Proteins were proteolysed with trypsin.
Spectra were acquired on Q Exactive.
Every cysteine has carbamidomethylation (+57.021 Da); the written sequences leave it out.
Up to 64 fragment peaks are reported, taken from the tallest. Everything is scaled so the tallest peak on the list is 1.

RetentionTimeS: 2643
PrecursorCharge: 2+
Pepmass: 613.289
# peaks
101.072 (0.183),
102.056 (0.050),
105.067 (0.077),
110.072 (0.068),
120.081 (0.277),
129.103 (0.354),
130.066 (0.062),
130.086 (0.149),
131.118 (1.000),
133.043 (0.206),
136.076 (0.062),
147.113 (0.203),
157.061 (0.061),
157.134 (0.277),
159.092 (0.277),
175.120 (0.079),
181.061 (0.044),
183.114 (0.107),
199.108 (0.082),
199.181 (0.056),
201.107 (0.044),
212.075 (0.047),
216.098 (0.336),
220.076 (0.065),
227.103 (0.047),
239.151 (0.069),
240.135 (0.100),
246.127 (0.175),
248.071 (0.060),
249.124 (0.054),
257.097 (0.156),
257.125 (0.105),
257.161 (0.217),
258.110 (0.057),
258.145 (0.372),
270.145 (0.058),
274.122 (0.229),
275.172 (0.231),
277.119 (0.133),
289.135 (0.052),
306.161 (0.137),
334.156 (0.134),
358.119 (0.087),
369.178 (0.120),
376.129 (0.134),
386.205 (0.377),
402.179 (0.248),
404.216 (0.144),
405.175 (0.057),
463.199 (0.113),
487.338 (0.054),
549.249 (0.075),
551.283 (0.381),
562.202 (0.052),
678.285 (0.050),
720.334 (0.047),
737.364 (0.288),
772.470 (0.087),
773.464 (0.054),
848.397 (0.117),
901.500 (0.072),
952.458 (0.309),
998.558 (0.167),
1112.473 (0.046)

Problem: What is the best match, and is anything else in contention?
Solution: LCSQWFEQK (confidence 99%)

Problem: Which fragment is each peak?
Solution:
551.283: y4
386.205: y3-H2O
258.145: y2-NH3
129.103: y1-H2O
952.458: y7
737.364: y5
120.081: imm. F
159.092: imm. W
402.179: int(SQW)
275.172: y2
274.122: b2
257.161: y2-H2O
133.043: imm. C(cam)
147.113: y1
101.072: imm. Q
246.127: a2
130.086: y1-NH3
404.216: y3
376.129: int(CSQ)
848.397: y6-NH3
463.199: int(WFE)
358.119: int(CSQ-H2O)
549.249: int(SQWF)
405.175: int(FEQ)
102.056: imm. E
720.334: y5-NH3

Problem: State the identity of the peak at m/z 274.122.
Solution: The annotation at m/z 274.122 is b2, which stands for the first 2 residues (LC), charge 1+.